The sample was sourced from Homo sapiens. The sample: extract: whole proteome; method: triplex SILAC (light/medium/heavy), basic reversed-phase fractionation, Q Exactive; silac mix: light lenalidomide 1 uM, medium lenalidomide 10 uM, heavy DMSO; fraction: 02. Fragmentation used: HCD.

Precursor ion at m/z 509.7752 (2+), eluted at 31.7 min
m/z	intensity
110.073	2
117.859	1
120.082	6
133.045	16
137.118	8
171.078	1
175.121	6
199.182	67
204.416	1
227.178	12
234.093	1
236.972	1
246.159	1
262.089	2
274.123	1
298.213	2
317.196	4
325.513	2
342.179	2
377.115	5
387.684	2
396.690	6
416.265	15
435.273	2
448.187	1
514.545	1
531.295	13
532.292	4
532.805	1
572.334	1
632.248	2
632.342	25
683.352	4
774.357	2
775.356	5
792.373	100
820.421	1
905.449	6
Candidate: LLC[Carbamidomethyl]TDVAAR [0.50]; alternatively LIC[Carbamidomethyl]TDVAAR [0.50]
Measured neutral mass: 1017.536 Da
Interpreted peaks under the best match: 792.373 (y7) | 199.182 (a2) | 632.342 (y6) | 133.045 (Imm-C(cam)) | 416.265 (y4) | 531.295 (y5) | 227.178 (b2) | 396.690 (y7++) | 175.121 (y1) | 377.115 (internal-C[Carbamidomethyl]TD) | 317.196 (y3) | 774.357 (y7-H2O) | 387.684 (y7-H2O++) | 262.089 (internal-C[Carbamidomethyl]T) | 234.093 (internal-C[Carbamidomethyl]T-CO) | 246.159 (y2) | 274.123 (internal-LC[Carbamidomethyl])